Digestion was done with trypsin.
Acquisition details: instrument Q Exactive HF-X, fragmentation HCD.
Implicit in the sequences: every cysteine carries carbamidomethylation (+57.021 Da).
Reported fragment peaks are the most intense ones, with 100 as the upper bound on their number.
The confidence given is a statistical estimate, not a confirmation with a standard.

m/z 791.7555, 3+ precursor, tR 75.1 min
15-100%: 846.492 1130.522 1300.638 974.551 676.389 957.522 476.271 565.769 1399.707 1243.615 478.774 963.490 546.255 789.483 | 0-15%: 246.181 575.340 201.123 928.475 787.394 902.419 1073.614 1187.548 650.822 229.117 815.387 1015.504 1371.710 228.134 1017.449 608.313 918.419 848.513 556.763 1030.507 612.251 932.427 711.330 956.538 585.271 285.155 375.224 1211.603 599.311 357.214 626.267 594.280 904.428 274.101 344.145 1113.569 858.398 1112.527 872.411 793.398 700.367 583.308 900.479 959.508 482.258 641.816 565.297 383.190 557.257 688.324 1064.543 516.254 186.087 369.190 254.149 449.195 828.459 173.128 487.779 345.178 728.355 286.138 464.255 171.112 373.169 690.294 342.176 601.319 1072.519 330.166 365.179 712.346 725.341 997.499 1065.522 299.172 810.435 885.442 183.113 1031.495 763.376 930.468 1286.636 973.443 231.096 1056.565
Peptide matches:
  LDDVRESLSDIGVQGITVTEVK | confident
Molecular formula: C101H173N27O38; Theoretical neutral mass: 2372.2435 Da; Precursor mass error: +0.5 ppm; Intensity explained: 70%; Precursor neutral mass: 2372.245 Da
Explained peaks: 171.112 IG internal | 186.087 QG internal | 201.123 a2 | 228.134 VQ internal | 229.117 b2 | 231.096 TE internal | 246.181 y2 | 285.155 GVQ internal | 286.138 DIG internal | 299.172 QGI internal | 330.166 ESL internal | 342.176 GVQG internal | 344.145 b3 | 357.214 y3-H2O | 373.169 SDIG internal | 375.224 y3 | 476.271 y4 | 478.774 y9-H2O^2+ | 487.779 y9^2+ | 556.763 b10-H2O^2+ | 557.257 b10-NH3^2+ | 565.769 b10^2+ | 575.340 y5 | 599.311 b5 | 641.816 b12-H2O^2+ | 650.822 b12^2+ | 676.389 y6 | 711.330 b6-NH3 | 728.355 b6 | 787.394 a7 | 815.387 b7 | 846.492 y8 | 900.479 a8 | 928.475 b8 | 956.538 y9-H2O | 957.522 y9-NH3 | 974.551 y9 | 997.499 b9-H2O | 1015.504 b9 | 1064.543 b20^2+ | 1073.614 y10 | 1112.527 b10-H2O | 1130.522 b10 | 1243.615 b11 | 1300.638 b12 | 1371.710 a13 | 1399.707 b13